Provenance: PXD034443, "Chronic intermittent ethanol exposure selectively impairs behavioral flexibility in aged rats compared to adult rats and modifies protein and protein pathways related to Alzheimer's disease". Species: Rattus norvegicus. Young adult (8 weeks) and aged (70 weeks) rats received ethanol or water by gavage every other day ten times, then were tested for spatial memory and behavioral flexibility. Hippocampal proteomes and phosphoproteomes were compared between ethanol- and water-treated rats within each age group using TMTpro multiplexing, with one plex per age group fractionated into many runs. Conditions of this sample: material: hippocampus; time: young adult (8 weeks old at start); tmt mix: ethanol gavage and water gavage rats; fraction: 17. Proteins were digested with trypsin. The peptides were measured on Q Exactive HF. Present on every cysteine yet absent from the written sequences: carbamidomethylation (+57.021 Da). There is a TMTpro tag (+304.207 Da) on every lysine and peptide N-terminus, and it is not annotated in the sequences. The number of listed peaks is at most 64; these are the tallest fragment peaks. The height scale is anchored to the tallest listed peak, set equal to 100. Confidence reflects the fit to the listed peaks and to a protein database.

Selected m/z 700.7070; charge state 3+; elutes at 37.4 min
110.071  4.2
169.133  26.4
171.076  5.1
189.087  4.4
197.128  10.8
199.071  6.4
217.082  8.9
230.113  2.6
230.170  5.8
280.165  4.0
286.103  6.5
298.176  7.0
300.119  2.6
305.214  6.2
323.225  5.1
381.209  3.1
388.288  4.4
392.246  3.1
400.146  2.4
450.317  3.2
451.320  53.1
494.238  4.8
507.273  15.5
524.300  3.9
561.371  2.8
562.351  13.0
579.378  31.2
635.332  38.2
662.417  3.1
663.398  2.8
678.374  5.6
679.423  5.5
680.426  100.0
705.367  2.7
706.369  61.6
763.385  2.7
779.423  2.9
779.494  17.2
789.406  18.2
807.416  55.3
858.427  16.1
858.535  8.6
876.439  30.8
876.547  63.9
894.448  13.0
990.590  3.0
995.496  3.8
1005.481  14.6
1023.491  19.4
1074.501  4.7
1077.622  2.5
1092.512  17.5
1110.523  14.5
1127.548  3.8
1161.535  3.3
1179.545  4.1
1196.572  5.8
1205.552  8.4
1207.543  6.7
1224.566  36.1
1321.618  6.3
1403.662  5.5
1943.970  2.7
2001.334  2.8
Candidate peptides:
- SDQATSESNPVTQK | 99%
Modifications: only the fixed ones
Mass error: -0.0 ppm
Share of listed intensity explained: 88%
Protein's organism: Rattus norvegicus
Measured neutral mass: 2099.099 Da
Residues the ladder does not order: none
Peak annotations:
680.426	y3
876.547	y5
706.369	b4
807.416	b5
451.320	y1
635.332	b3
1224.566	b9
579.378	y2
876.439	b6-H2O
169.133	internal-PV-CO
1023.491	b7
789.406	b5-H2O
1092.512	b8-H2O
779.494	y4
507.273	b2
1005.481	b7-H2O
1110.523	b8
894.448	b6
562.351	y2-NH3
197.128	internal-PV
217.082	internal-SE
858.535	y5-H2O
298.176	internal-PVT
1207.543	b9-NH3
199.071	internal-SE-H2O
1321.618	b10
305.214	cleaved tag
1196.572	a9
678.374	a4
1403.662	b11-NH3
171.076	internal-TS-H2O
189.087	internal-TS
280.165	internal-PVT-H2O
995.496	a7
662.417	y3-H2O
392.246	b1
990.590	y6
779.423	a5
561.371	y2-H2O
663.398	y3-NH3
230.113	internal-TQ
1077.622	y7